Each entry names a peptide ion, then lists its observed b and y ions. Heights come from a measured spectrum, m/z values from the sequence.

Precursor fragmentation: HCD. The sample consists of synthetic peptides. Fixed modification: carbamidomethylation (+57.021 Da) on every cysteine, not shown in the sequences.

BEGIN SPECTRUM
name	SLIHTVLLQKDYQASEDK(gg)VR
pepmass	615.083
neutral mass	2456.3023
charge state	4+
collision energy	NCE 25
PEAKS
{175.1190, 20} y1
{201.1234, 46} b2
{274.1874, 22} y2
{316.1797, 17} y4^2+
{380.7010, 12} y5^2+
{424.2170, 53} y6^2+
{459.7356, 15} y7^2+
{513.9558, 21} b13^3+
{516.3253, 23} y3
{523.7649, 18} y8^2+
{537.6349, 20} b14^3+
{565.2883, 59} y13^3+
{566.6456, 22} b15^3+
{609.6597, 32} b16^3+
{624.8691, 20} b11^2+
{631.3522, 100} y4
{651.3824, 32} b6
{669.6884, 17} y16^3+
{706.4008, 22} b12^2+
{715.3747, 88} y17^3+
{726.8575, 27} y11^2+
{753.0693, 48} y18^3+
{760.3948, 84} y5
{764.4665, 49} b7
{770.4301, 61} b13^2+
{790.8868, 25} y12^2+
{805.9487, 74} b14^2+
{847.4268, 87} y6
{849.4647, 28} b15^2+
{877.5505, 22} b8
{918.4639, 53} y7
{971.4995, 21} b17^2+
{1005.6091, 29} b9
END SPECTRUM

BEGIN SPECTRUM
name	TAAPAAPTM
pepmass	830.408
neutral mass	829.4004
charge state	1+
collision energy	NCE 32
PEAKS
{150.0583, 2} y1
{173.0921, 8} b2
{244.1292, 14} b3
{251.1060, 16} y2
{341.1819, 20} b4
{348.1588, 100} y3
{412.2191, 36} b5
{419.1959, 23} y4
{483.2562, 30} b6
{587.2858, 35} y6
{658.3229, 8} y7
END SPECTRUM

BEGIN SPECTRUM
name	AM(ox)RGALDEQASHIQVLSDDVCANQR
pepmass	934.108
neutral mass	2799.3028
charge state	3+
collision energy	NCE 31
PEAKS
{175.1190, 18} y1
{303.1775, 8} y2
{375.1809, 8} b3
{417.2205, 10} y3
{488.2576, 15} y4
{494.7295, 10} b9^2+
{530.2480, 10} b10^2+
{573.7640, 8} b11^2+
{616.3235, 5} b6
{642.2935, 70} b12^2+
{648.2882, 25} y5
{698.8355, 38} b13^2+
{731.3505, 85} b7
{747.3566, 60} y6
{759.3725, 8} y13^2+
{762.8648, 77} b14^2+
{812.3990, 25} b15^2+
{827.9019, 10} y14^2+
{860.3931, 10} b8
{862.3836, 48} y7
{868.9410, 12} b16^2+
{977.4105, 30} y8
{988.4517, 12} b9
{1027.4840, 5} b19^2+
{1059.4888, 18} b10
{1064.4425, 95} y9
{1146.5208, 45} b11
{1149.5426, 8} y20^2+
{1177.5266, 100} y10
{1192.5521, 8} b22^2+
{1276.5950, 55} y11
{1283.5797, 10} b12
{1404.6536, 67} y12
{1517.7377, 25} y13
END SPECTRUM

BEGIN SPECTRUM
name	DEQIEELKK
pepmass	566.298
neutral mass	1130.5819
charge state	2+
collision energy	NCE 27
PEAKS
{147.1128, 45} y1
{245.0768, 92} b2
{275.2078, 28} y2
{373.1354, 100} b3
{380.2342, 1} y6^2+
{388.2918, 19} y3
{444.2635, 69} y7^2+
{486.2195, 19} b4
{508.7848, 48} y8^2+
{517.3344, 24} y4
{615.2620, 7} b5
{646.3770, 75} y5
{744.3046, 10} b6
{759.4611, 70} y6
{857.3887, 7} b7
{887.5197, 42} y7
END SPECTRUM

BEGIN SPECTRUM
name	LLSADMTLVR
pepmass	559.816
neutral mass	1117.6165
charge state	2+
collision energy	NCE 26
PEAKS
{175.1190, 3} y1
{227.1754, 29} b2
{274.1874, 2} y2
{314.2074, 5} b3
{387.2714, 2} y3
{446.7315, 2} y8^2+
{488.3191, 5} y4
{500.2715, 1} b5
{503.2735, 3} y9^2+
{619.3596, 7} y5
{734.3865, 15} y6
{805.4236, 12} y7
{892.4557, 100} y8
{1005.5397, 6} y9
END SPECTRUM

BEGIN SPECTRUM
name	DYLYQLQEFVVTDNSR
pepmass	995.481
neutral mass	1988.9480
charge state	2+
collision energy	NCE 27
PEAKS
{175.1190, 8} y1
{279.0975, 60} b2
{376.1939, 17} y3
{392.1816, 82} b3
{491.2209, 16} y4
{555.2449, 20} b4
{592.2686, 79} y5
{683.3035, 17} b5
{691.3369, 79} y6
{790.4053, 43} y7
{796.3876, 23} b6
{799.8941, 11} y13^2+
{924.4462, 6} b7
{937.4738, 60} y8
{1053.4888, 25} b8
{1066.5164, 56} y9
{1194.5750, 100} y10
{1200.5571, 11} b9
{1299.6256, 12} b10
{1307.6591, 88} y11
{1435.7175, 50} y12
{1499.7417, 4} b12
{1598.7809, 22} y13
END SPECTRUM

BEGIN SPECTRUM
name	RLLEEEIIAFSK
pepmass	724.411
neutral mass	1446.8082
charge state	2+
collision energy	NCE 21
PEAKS
{147.1128, 32} y1
{234.1448, 100} y2
{381.2133, 56} y3
{452.2504, 54} y4
{498.7899, 37} b8^2+
{512.3191, 19} b4
{534.3084, 63} b9^2+
{565.3344, 23} y5
{607.8426, 26} b10^2+
{651.3586, 21} b11^2+
{678.4185, 19} y6
{770.4043, 26} b6
{883.4883, 42} b7
{936.5037, 18} y8
{996.5724, 74} b8
{1067.6095, 84} b9
{1214.6780, 98} b10
{1301.7100, 42} b11
END SPECTRUM

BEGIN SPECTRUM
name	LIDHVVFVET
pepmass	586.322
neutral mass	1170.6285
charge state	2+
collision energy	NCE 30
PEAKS
{120.0655, 67} y1
{227.1754, 3} b2
{249.1081, 16} y2
{339.2027, 2} b6^2+
{342.2024, 1} b3
{348.1765, 3} y3
{412.7369, 4} b7^2+
{462.2711, 1} b8^2+
{473.2375, 9} y8^2+
{479.2613, 20} b4
{578.3297, 46} b5
{677.3981, 57} b6
{824.4665, 100} b7
{923.5349, 53} b8
{945.4677, 1} y8
{1052.5775, 19} b9
END SPECTRUM

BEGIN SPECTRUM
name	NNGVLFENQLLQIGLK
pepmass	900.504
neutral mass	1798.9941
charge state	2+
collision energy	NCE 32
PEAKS
{147.1128, 13} y1
{229.0931, 81} b2
{260.1969, 5} y2
{286.1146, 100} b3
{317.2183, 36} y3
{385.1830, 41} b4
{430.3024, 27} y4
{498.2671, 5} b5
{558.3610, 25} y5
{645.3355, 2} b6
{651.8745, 1} y11^2+
{671.4450, 24} y6
{774.3781, 1} b7
{784.5291, 16} y7
{912.5877, 8} y8
{1026.6306, 25} y9
{1129.5636, 1} b10
{1155.6732, 30} y10
{1302.7416, 46} y11
{1415.8257, 44} y12
{1514.8940, 4} y13
{1571.9155, 5} y14
END SPECTRUM

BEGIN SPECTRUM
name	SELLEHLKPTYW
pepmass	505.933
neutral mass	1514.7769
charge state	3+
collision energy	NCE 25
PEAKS
{205.0972, 15} y1
{217.0819, 30} b2
{330.1660, 4} b3
{368.1605, 4} y2
{472.7531, 6} y7^2+
{537.2744, 6} y8^2+
{566.2609, 5} y4
{574.8192, 2} b10^2+
{593.8164, 18} y9^2+
{650.3585, 100} y10^2+
{656.3508, 9} b11^2+
{694.3559, 4} y5
{714.8797, 11} y11^2+
{807.4399, 4} y6
{822.4356, 1} b7
{944.4988, 2} y7
{1073.5415, 2} y8
END SPECTRUM